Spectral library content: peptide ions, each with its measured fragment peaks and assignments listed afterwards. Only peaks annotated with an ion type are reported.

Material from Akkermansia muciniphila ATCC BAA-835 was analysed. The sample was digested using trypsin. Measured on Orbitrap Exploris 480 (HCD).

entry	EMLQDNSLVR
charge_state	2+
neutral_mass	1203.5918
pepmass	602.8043
{"mz": 101.0705, "int": 81} [immonium Q];{"mz": 175.1189, "int": 200} [y1];{"mz": 202.0823, "int": 112} [int NS];{"mz": 233.0956, "int": 452} [a2];{"mz": 242.1509, "int": 135} [int LQ]
{"mz": 243.0800, "int": 68} [b2-18];{"mz": 261.0906, "int": 367} [b2];{"mz": 274.1873, "int": 110} [y2];{"mz": 356.1632, "int": 99} [b3-18];{"mz": 407.2143, "int": 125} [y7-18^2+]
{"mz": 472.7606, "int": 91} [y8^2+];{"mz": 474.3035, "int": 138} [y4];{"mz": 588.3464, "int": 379} [y5];{"mz": 686.3514, "int": 67} [y6-17];{"mz": 703.3736, "int": 999} [y6]
{"mz": 814.4055, "int": 394} [y7-17];{"mz": 831.4319, "int": 910} [y7];{"mz": 927.4922, "int": 70} [y8-17];{"mz": 944.5173, "int": 576} [y8]
Match probability: 99%

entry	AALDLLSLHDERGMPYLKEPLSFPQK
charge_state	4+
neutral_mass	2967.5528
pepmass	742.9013
{"mz": 110.0713, "int": 349} [immonium H];{"mz": 115.0867, "int": 491} [a2];{"mz": 120.0808, "int": 262} [immonium F];{"mz": 129.1023, "int": 708} [y1-18];{"mz": 143.0815, "int": 420} [b2]
{"mz": 147.1127, "int": 180} [y1];{"mz": 201.1238, "int": 177} [int LS];{"mz": 229.1182, "int": 257} [int LD];{"mz": 371.1922, "int": 400} [b4];{"mz": 372.2256, "int": 605} [y3]
{"mz": 408.7346, "int": 288} [y7^2+];{"mz": 484.2765, "int": 176} [b5];{"mz": 606.3252, "int": 221} [y5];{"mz": 762.3944, "int": 187} [y19^3+];{"mz": 791.4108, "int": 540} [y20^3+]
{"mz": 816.4629, "int": 999} [y7];{"mz": 829.1077, "int": 520} [y21^3+];{"mz": 866.7946, "int": 320} [y22^3+];{"mz": 891.9561, "int": 292} [b16^2+];{"mz": 905.1330, "int": 682} [y23^3+]
{"mz": 942.8289, "int": 377} [y24^3+];{"mz": 945.5051, "int": 322} [y8];{"mz": 948.4866, "int": 184} [b17^2+];{"mz": 1073.6021, "int": 193} [y9];{"mz": 1086.5533, "int": 209} [y18^2+]
{"mz": 1186.6121, "int": 208} [y20^2+]
Match probability: 90%